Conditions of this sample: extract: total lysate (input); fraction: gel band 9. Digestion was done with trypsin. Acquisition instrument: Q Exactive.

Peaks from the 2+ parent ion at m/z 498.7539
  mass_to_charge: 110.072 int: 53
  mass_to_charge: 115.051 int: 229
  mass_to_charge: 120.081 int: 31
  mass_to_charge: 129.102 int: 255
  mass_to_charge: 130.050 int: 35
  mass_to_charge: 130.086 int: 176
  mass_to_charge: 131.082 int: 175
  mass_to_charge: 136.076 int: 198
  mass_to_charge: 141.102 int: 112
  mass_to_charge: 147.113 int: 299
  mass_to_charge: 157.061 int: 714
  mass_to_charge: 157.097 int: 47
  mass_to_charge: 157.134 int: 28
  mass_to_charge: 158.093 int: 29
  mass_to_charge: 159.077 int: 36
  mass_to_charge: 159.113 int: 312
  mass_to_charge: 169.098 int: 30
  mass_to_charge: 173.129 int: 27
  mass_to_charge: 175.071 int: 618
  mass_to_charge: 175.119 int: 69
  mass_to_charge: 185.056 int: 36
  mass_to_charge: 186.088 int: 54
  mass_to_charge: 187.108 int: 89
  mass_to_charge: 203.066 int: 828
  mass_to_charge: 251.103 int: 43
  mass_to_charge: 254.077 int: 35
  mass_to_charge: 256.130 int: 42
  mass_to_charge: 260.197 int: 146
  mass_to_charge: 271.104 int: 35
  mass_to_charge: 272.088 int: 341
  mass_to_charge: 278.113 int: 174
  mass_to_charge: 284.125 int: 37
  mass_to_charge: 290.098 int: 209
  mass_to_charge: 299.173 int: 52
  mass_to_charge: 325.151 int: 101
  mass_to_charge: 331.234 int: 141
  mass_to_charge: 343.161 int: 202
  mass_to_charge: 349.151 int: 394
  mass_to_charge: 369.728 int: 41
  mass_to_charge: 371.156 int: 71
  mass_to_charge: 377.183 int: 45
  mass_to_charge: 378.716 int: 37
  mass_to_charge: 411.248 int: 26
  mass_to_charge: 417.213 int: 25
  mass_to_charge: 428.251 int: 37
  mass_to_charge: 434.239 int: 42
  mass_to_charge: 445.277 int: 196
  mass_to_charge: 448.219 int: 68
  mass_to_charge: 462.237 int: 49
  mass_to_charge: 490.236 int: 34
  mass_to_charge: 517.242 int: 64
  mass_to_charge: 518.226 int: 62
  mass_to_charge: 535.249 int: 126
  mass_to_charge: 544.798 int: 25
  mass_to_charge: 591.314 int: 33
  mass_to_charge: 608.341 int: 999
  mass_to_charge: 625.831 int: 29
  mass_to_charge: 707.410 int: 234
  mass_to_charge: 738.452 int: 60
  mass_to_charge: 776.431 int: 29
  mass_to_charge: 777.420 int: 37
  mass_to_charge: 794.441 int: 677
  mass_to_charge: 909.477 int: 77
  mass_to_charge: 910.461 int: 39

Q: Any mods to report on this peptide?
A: No modification to report.

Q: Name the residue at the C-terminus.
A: Lysine, i.e. K.

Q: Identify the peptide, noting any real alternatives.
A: SDSVYNAIK
Chance of being right: 99%

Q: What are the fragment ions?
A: y5+ at 608.341, b2+ at 203.066, y7+ at 794.441, a2+ at 175.071, int YNA at 349.151, b3-H2O+ at 272.088, int SV-CO at 159.113, y1+ at 147.113, y1-H2O+ at 129.102, y6+ at 707.410, b3+ at 290.098, imm. Y at 136.076, y4+ at 445.277, y1-NH3+ at 130.086, int YN at 278.113, y2+ at 260.197, y3+ at 331.234, int SV at 187.108, b4-H2O+ at 371.156, int VYNA at 448.219, int NA at 186.088, int NAI at 299.173, int YNAI at 462.237, int VYN at 377.183, y7-NH3+ at 777.420, y4-NH3+ at 428.251, b2-H2O+ at 185.056, parent-NH3++ at 490.236, y5-NH3+ at 591.314, int SV-H2O at 169.098, int NA-CO at 158.093, y7-H2O+ at 776.431